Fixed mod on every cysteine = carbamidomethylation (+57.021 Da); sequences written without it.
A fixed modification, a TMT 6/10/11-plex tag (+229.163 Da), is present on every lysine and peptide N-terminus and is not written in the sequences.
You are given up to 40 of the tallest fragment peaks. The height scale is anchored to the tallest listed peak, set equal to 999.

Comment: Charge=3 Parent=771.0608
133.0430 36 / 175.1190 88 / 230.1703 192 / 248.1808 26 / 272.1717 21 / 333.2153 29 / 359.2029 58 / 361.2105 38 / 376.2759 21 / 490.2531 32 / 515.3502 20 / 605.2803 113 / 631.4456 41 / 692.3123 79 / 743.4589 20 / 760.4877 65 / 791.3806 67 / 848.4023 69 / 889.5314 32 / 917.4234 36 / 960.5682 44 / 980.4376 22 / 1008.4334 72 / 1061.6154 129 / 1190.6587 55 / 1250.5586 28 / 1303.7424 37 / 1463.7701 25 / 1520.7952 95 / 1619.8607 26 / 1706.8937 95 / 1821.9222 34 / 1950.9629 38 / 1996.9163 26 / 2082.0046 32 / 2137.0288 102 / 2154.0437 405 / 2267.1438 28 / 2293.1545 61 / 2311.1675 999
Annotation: 133.0430 C(cam) immonium, 175.1190 y1, 230.1703 tag ion, 333.2153 a1, 361.2105 b1, 490.2531 b2, 515.3502 y2-NH3, 605.2803 b3, 631.4456 y3, 692.3123 b4, 743.4589 y4-NH3, 760.4877 y4, 791.3806 b5, 848.4023 b6, 889.5314 y5, 960.5682 y6, 980.4376 a7, 1008.4334 b7, 1061.6154 y7, 1190.6587 y8, 1250.5586 b9, 1303.7424 y9, 1463.7701 y10, 1520.7952 y11, 1619.8607 y12, 1706.8937 y13, 1821.9222 y14, 1950.9629 y15, 2311.1675 p
Peptide call: MEDSVGCLETAEEVKR
Estimated probability: 0.99
PTMs: only the fixed ones
Formula: C90[13C]8H165N23[15N]2O34S2
Precursor mass error: +0.2 ppm
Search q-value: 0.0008
Protein: Myosin-9 (MYH9, P35579)
Neutral mass: 2310.161 Da
Stretches of unproven order: V14-K15

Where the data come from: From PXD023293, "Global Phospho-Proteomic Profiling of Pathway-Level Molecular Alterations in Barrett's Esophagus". Source organism: Homo sapiens. Recorded for this sample: material: esophageal biopsy; multiplexed: Barrett's esophagus, paired adjacent normal and non-Barrett's control biopsies. Proteolysis was carried out with trypsin. Measurements were performed with Q Exactive HF-X as the instrument. These are deconvoluted peaks, so an ion of higher charge, the precursor included, can appear at its 1+ m/z.